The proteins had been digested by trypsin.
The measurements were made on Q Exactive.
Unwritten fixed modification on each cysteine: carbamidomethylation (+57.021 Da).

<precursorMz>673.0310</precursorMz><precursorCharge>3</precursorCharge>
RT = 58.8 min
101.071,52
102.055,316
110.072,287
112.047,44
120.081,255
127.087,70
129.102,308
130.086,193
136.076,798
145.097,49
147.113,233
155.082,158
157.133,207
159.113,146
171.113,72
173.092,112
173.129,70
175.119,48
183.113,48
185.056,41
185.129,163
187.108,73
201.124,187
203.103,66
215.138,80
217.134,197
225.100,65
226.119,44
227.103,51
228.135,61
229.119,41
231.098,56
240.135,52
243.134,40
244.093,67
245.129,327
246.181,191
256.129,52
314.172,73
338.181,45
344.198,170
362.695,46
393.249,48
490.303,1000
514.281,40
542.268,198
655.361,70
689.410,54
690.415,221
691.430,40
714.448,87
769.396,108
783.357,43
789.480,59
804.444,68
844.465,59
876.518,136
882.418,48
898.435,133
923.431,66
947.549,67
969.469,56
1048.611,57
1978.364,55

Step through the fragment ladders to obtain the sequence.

The neutral mass of the precursor (m/z 673.0310, 3+) is 2016.071 Da.

y series, C-terminal end first, starting from the mass of water plus a proton (19.018):
y1 147.113: +128.095 = K
y2 246.181: +99.068 = V
y3 393.249: +147.068 = F
y4 490.303: +97.054 = P
y6 690.415: +200.112 = maybe L/I + S, or T + V; order not shown
y7 789.480: +99.065 = V
y8 876.518: +87.038 = S
y9 947.549: +71.031 = A
y10 1048.611: +101.062 = T
How far from the last y ion to MH+? 968.47 = a stretch of undetermined residues

b series, N-terminal residue first, counted from a proton (1.007):
b2 201.124: +200.117 = maybe L/I + S, or T + V; order not shown
b3 338.181: +137.057 = H
b5 542.268: +204.087 = maybe F + G; order not shown
b6 655.361: +113.093 = L/I
b7 769.396: +114.035 = N
b8 898.435: +129.039 = E
b9 969.469: +71.034 = A

What the steps support is [200.117 Da]H[204.087 Da]LNEATASV[200.112 Da]PFVK; they leave the rest open. L is written for L/I.

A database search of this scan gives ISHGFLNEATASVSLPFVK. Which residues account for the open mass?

200.117: IS, 200.116 by calculation
204.087: GF, 204.090 by calculation
200.112: SL, 200.116 by calculation
Whole peptide: calculated 2016.068 Da, measured 2016.071.

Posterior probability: 99%
Labelled peaks: 102.055 [imm(E)], 110.072 [imm(H)], 120.081 [imm(F)], 129.102 [y(1)-H2O+], 130.086 [y(1)-NH3+], 145.097 [AT-CO internal], 147.113 [y(1)+], 155.082 [AT-H2O internal], 159.113 [SV-CO internal], 173.092 [AT internal], 173.129 [a(2)+], 183.113 [b(2)-H2O+], 187.108 [SV internal], 201.124 [b(2)+], 217.134 [PF-CO internal], 225.100 [SH internal], 228.135 [LN internal], 244.093 [NE internal], 245.129 [PF internal], 246.181 [y(2)+], 338.181 [b(3)+], 344.198 [PFV internal], 393.249 [y(3)+], 490.303 [y(4)+], 542.268 [b(5)+], 655.361 [b(6)+], 690.415 [y(6)+], 769.396 [b(7)+], 789.480 [y(7)+], 876.518 [y(8)+], 898.435 [b(8)+], 947.549 [y(9)+], 969.469 [b(9)+], 1048.611 [y(10)+]